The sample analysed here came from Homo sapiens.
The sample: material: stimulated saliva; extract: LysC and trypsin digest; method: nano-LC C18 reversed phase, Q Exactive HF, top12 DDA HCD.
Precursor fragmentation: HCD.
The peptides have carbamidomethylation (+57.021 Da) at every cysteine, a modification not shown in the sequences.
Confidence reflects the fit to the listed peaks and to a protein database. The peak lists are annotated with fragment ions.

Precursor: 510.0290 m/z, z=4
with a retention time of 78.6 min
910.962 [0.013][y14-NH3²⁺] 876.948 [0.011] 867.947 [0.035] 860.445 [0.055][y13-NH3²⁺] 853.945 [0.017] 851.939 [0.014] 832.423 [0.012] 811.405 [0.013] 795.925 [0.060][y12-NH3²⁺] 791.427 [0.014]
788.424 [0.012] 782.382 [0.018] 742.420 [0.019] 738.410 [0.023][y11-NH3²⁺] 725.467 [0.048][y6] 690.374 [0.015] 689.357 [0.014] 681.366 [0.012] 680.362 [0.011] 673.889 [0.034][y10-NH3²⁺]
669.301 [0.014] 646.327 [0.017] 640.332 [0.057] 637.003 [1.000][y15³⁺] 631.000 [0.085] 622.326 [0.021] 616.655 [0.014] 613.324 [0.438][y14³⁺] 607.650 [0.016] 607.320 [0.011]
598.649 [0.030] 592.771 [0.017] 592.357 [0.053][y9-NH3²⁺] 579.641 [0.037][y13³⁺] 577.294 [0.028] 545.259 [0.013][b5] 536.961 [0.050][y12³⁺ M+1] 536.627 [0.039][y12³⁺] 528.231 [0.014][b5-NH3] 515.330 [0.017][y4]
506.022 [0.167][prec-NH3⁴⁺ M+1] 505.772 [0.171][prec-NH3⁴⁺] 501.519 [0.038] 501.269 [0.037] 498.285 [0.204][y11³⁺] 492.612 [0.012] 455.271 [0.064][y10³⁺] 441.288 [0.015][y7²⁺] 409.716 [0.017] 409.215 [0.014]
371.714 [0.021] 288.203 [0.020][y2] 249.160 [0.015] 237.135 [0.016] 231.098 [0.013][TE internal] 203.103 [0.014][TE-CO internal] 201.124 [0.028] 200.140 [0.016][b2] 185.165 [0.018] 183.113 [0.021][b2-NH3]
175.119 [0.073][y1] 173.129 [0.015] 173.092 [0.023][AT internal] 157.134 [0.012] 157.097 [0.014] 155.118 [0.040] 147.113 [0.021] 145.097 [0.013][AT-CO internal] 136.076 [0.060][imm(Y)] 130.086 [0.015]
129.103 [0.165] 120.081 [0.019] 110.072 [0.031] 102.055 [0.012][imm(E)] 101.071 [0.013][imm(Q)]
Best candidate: KATEDEYYRRPLQVLR (high)
Mods: none
Monoisotopic mass: 2036.0803 Da
Mass error: +3.2 ppm
Protein: Cystatin-S (CST4, P01036)
Species: Homo sapiens